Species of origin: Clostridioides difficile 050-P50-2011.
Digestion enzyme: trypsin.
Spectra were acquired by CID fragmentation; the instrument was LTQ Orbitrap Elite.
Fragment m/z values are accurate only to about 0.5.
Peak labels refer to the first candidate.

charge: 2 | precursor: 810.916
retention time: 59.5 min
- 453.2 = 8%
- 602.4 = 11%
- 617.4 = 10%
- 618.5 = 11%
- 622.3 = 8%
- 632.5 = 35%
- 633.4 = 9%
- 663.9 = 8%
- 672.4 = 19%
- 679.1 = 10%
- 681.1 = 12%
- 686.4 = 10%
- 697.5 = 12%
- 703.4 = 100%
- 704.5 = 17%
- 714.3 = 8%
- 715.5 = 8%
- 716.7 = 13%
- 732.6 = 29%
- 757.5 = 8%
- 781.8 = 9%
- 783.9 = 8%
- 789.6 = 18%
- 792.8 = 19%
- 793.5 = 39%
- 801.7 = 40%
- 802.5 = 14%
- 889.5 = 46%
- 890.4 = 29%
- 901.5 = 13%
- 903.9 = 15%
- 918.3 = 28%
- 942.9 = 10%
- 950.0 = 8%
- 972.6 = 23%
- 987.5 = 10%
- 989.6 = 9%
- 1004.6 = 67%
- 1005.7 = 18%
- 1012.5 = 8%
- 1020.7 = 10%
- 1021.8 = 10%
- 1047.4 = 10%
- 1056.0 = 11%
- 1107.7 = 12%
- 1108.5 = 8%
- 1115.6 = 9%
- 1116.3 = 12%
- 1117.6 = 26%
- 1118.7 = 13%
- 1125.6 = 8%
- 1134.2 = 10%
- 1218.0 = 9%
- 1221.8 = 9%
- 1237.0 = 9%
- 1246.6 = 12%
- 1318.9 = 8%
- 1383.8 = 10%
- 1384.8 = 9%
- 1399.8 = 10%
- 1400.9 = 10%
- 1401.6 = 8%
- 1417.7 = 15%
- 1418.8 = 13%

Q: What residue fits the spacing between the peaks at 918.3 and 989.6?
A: Taking the difference yields 71.3, in agreement with alanine (A), residue mass 71.0.

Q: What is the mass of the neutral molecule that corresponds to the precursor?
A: 1619.817 Da, from (m/z − 1.00728) × 2.

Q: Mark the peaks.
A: 632.5 is y6; 703.4 is y7; 889.5 is y9; 1004.6 is y10; 1117.6 is y11; 1246.6 is y12; 681.1 is y13++; 617.4 is b5; 918.3 is b8; 989.6 is b9; 1417.7 is b13; 686.4 is y7-NH3; 987.5 is y10-NH3; 714.3 is b6-H2O; 901.5 is b8-NH3; 972.6 is b9-NH3; 1399.8 is b13-H2O; 801.7 is p-H2O++; 633.4 is y6 iso1; 704.5 is y7 iso1; 890.4 is y9 iso1; 1005.7 is y10 iso1; 1118.7 is y11 iso1; 1400.9 is b13-H2O iso1; 1418.8 is b13 iso1

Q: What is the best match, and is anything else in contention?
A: LFNELDSVANNTVGK [99%]